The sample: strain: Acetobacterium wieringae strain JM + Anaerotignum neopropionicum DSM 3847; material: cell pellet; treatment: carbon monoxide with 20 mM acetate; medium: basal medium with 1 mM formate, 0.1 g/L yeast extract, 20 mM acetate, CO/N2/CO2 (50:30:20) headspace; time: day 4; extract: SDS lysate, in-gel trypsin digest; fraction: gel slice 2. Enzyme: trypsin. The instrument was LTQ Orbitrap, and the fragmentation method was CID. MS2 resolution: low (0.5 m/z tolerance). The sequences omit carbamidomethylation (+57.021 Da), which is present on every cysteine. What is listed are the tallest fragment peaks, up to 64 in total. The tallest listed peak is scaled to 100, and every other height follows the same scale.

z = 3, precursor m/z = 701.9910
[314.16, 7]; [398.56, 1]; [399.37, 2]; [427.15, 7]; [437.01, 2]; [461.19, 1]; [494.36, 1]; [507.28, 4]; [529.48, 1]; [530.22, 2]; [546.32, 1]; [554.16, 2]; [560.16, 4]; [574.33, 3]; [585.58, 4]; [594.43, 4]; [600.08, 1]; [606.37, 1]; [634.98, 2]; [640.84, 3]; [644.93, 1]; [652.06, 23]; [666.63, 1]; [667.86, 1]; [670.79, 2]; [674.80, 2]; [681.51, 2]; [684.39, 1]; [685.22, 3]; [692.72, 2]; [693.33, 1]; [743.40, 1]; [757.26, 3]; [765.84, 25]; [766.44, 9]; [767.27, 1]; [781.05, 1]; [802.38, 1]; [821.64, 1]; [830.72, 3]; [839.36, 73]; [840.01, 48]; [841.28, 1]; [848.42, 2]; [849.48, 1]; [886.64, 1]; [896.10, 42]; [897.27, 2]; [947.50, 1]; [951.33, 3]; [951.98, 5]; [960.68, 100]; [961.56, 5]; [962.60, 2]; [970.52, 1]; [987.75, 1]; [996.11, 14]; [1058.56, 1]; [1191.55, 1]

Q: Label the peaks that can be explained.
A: 507.28 = y4 | 594.43 = y10²⁺ | 652.06 = y11²⁺ +D | 765.84 = y13²⁺ +EV | 839.36 = y14²⁺ +F | 560.16 = y14³⁺ | 896.10 = y15²⁺ +I | 960.68 = y16²⁺ +E | 640.84 = y16³⁺ | 996.11 = y17²⁺ +A | 314.16 = b3 +LAE | 427.15 = b4 +I | 574.33 = b5 +F | 951.33 = y16-H2O²⁺ | 685.22 = b6-H2O

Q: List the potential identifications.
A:
1. LAEIFEVDEADEHVCAEK	confident